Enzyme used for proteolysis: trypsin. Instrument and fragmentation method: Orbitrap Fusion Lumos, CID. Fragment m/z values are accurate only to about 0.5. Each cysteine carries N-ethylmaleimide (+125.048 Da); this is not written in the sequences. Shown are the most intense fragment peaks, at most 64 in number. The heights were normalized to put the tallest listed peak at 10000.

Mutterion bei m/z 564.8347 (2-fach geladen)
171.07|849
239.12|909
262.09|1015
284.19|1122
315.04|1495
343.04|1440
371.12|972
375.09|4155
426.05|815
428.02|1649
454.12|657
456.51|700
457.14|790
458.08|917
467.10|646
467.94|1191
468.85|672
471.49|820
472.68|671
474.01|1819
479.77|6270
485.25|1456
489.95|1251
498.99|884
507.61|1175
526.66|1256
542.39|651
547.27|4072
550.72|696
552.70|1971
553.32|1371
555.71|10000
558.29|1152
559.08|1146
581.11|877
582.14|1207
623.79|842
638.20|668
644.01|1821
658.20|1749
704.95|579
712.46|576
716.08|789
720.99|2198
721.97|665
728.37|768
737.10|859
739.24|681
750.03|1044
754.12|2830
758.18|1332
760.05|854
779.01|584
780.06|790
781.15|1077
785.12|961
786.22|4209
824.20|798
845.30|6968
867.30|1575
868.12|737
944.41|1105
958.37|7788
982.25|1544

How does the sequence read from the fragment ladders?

Precursor record: m/z 564.8347 | charge 2+ | neutral mass 1127.655 Da.

Starting from water plus a proton (19.018), the y series reads from the C-terminus:
y2 262.09: +243.07 = a gap that could be D + K/Q, or E + N, or G + W, or R + S
y3 375.09: +113.00 = L/I
y4 474.01: +98.92 = V
y6 644.01: +170.00 = a gap that could be A + V, or G + L/I
y7 758.18: +114.17 = N
y8 845.30: +87.12 = S
y9 958.37: +113.07 = L/I
From the last y ion to the whole peptide (MH+): 170.29 = a gap that could be A + V, or G + L/I

Reading from the N-terminal end, the b series starts at a proton (1.007):
b2 171.07: +170.06 = a gap that could be A + V, or G + L/I
b3 284.19: +113.12 = L/I
b4 371.12: +86.93 = S
b 754.12: +383.00 = a stretch of undetermined residues
b 867.30: +113.18 = L/I
b 982.25: +114.95 = D
MH+ less water exceeds the last b ion by 128.40, corresponding to K/Q

Result: <170.06>LSN<170.00>VLD(K/Q), incomplete where a mass is shown. Each L may be isoleucine.

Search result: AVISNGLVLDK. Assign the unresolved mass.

170.06 Da is AV, whose residues add up to 170.106.
170.00 Da is GL, whose residues add up to 170.106.
Peptide mass: 1127.655 Da (calculated).

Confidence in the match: 0.99
Identified fragments: 555.71 = p-H2O^2 | 958.37 = y9 | 845.30 = y8 | 479.77 = y9^2 | 375.09 = y3 | 754.12 = b8 | 644.01 = y6 | 474.01 = y4 | 867.30 = b9 | 982.25 = b10 | 343.04 = a4 | 758.18 = y7 | 467.94 = b5-NH3 | 284.19 = b3 | 262.09 = y2 | 371.12 = b4 | 737.10 = b8-NH3 | 171.07 = b2 | 868.12 = b9 13C | 638.20 = b7-NH3 | 467.10 = b5-H2O